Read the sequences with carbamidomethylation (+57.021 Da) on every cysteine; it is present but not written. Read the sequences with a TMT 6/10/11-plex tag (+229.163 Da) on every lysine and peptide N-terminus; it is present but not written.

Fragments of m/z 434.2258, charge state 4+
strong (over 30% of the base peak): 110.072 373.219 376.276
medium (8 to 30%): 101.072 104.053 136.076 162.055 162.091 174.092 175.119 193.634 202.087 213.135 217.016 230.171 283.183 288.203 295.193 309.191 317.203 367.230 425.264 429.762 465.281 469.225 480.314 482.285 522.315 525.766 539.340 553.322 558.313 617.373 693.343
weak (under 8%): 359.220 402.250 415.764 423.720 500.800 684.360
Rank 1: SPPHCELMAGHLR
Probability: 99%
Mods: only the fixed ones
Monoisotopic mass: 1732.8704 Da
Mass error: +2.1 ppm
Explained intensity: 31%
Cleavages seen: 8 of 12
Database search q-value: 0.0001
Protein match: Calcium homeostasis endoplasmic reticulum protein (Cherp, D3ZAX5)
Location: 186-198
Protein's organism: Rattus norvegicus
Neutral mass: 1732.874 Da
Residues the ladder does not order: P2-E6
Identified fragments:
110.072 immonium H
469.225 b6²⁺
230.171 whole tag
175.119 y1
553.322 y5
482.285 y4
317.203 b1
525.766 b7²⁺
425.264 y3
288.203 y2
104.053 immonium M
213.135 y3²⁺
684.360 y6

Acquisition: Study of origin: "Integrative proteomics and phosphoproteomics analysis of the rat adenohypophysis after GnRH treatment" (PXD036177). The sample under study is from Rattus norvegicus. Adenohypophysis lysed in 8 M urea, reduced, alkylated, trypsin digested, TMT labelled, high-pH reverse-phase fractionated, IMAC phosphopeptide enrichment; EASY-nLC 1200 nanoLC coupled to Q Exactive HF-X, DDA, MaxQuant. The proteins were cleaved with trypsin. Fragmentation used: HCD.